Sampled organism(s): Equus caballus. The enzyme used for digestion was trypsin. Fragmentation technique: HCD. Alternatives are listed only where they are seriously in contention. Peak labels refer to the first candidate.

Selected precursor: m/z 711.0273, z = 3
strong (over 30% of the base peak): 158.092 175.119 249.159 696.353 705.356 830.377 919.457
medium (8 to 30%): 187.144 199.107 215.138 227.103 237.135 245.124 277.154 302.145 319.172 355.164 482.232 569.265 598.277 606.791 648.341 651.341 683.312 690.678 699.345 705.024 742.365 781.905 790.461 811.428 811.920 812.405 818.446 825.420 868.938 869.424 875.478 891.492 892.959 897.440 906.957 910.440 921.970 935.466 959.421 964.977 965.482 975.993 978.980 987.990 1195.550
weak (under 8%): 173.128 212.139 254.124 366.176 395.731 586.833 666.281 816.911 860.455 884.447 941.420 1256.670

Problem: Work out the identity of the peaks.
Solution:
m/z 175.119: y1 +R
m/z 319.172: y3 +GS
m/z 482.232: y4 +Y
m/z 569.265: y5 +S
m/z 683.312: y6 +N
m/z 830.377: y7 +F
m/z 959.421: y8 +E
m/z 606.791: y10^2 +PR
m/z 742.365: y13^2 +GLT
m/z 277.154: b2 +YL
m/z 648.341: b5 +TNR
m/z 705.356: b6 +G
m/z 818.446: b7 +L
m/z 586.833: b10^2 +TPR
m/z 651.341: b11^2 +E
m/z 781.905: b13^2 +FN
m/z 825.420: b14^2 +S
m/z 906.957: b15^2 +Y
m/z 935.466: b16^2 +G
m/z 978.980: b17^2 +S
m/z 158.092: y1-17
m/z 245.124: y2-17
m/z 302.145: y3-17
m/z 666.281: y6-17
m/z 941.420: y8-18
m/z 1195.550: y10-17
m/z 598.277: y10-17^2
m/z 868.938: y15-17^2
m/z 919.457: y16-17^2
m/z 975.993: y17-17^2
m/z 816.911: b14-17^2
m/z 249.159: a2
m/z 705.024: prec-18^3
m/z 187.144: internal-LT-28
m/z 199.107: internal-TP
m/z 215.138: internal-LT

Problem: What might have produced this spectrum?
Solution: YLTNRGLTPREFNSYGSR (99%)